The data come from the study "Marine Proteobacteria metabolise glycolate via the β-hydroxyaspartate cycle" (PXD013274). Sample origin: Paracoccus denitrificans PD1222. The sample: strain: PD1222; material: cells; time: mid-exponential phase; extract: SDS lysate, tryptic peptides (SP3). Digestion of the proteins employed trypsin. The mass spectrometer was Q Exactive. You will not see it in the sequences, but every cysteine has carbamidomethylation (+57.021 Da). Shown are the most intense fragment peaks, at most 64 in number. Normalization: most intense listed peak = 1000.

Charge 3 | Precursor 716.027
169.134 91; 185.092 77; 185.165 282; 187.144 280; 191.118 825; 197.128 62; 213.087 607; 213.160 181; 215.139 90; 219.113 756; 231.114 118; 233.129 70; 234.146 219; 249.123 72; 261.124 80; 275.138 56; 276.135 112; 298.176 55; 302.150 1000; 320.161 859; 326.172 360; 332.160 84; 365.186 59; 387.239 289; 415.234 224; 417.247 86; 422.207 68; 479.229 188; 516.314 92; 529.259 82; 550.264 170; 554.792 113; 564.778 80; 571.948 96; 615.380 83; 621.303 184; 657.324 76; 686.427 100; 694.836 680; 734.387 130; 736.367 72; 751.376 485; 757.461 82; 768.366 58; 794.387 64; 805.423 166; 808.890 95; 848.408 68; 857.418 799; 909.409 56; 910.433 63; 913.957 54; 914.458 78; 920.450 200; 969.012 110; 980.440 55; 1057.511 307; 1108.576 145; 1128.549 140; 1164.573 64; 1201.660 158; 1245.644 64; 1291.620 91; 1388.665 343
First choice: AFTLPDLPYAHDALAAGGMSK [secure, 99%]
PTMs: none
Calculated mass: 2145.0565 Da
Share of listed intensity explained: 80%
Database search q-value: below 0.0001
Protein match: Superoxide dismutase (Pden_0518, A1AZD6)
Location: 2-22
Species: Paracoccus denitrificans
Ions assigned: int. PD-CO at 185.09, int. TL-CO at 187.14, a_2 at 191.12, int. TL-H2O at 197.13, int. PD at 213.09, int. TL at 215.14, b_2 at 219.11, y_5-H2O²⁺ at 231.11, int. PY-CO at 233.13, y_2 at 234.15, int. FT at 249.12, int. PY at 261.12, b_3-H2O at 302.15, b_3 at 320.16, int. LPD at 326.17, int. PYA at 332.16, y_3 at 365.19, b_4-H2O at 415.23, y_4 at 422.21, y_5 at 479.23, y_11²⁺ at 529.26, y_6 at 550.26, y_12²⁺ at 564.78, y_7 at 621.30, int. PDLPYA at 657.32, y_14²⁺ at 694.84, y_8 at 734.39, y_15²⁺ at 751.38, y_9 at 805.42, y_16²⁺ at 808.89, y_17-H2O²⁺ at 848.41, y_17²⁺ at 857.42, y_18²⁺ at 913.96, y_18²⁺+i at 914.46, y_10 at 920.45, y_11 at 1057.51, y_12 at 1128.55, y_13 at 1291.62, y_14 at 1388.67